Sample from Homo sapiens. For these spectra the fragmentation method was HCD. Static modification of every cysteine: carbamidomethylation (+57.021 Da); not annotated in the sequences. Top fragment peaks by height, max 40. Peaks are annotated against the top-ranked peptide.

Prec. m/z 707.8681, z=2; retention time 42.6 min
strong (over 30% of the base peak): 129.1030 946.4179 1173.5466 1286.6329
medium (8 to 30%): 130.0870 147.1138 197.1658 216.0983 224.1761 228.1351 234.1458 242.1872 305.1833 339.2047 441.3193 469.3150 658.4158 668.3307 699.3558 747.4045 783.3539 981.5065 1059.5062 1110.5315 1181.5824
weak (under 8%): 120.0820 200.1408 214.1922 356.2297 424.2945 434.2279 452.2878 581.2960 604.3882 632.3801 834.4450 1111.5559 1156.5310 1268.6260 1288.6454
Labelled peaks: imm F 120.0820 | y1-H2O 129.1030 | y1-NH3 130.0870 | y1 147.1138 | int. IN-CO 200.1408 | a2 214.1922 | b2-H2O 224.1761 | int. IN 228.1351 | y2 234.1458 | b2 242.1872 | y3 305.1833 | b3-NH3 339.2047 | b3 356.2297 | y4 434.2279 | a4 441.3193 | b4-NH3 452.2878 | b4 469.3150 | y5 581.2960 | a5 604.3882 | b5 632.3801 | y6 668.3307 | parent-NH3++ 699.3558 | b6 747.4045 | y7 783.3539 | b7 834.4450 | y8 946.4179 | b8 981.5065 | y9 1059.5062 | y10-NH3 1156.5310 | y10 1173.5466 | b10 1181.5824 | b11 1268.6260 | y11 1286.6329
Sequence: KINLYDSFEASK
ID confidence: firm
Next best: none
Molecular formula: C64H99N15O21; Calculated mass: 1413.7140 Da; Precursor error: +5.4 ppm; Explained intensity: 90%; Bonds covered: 11 of 11; From protein: Glutamate receptor ionotropic, kainate 2 (GRIK2, Q13002); Location: 82-93; Organism: Homo sapiens; Neutral mass: 1413.722 Da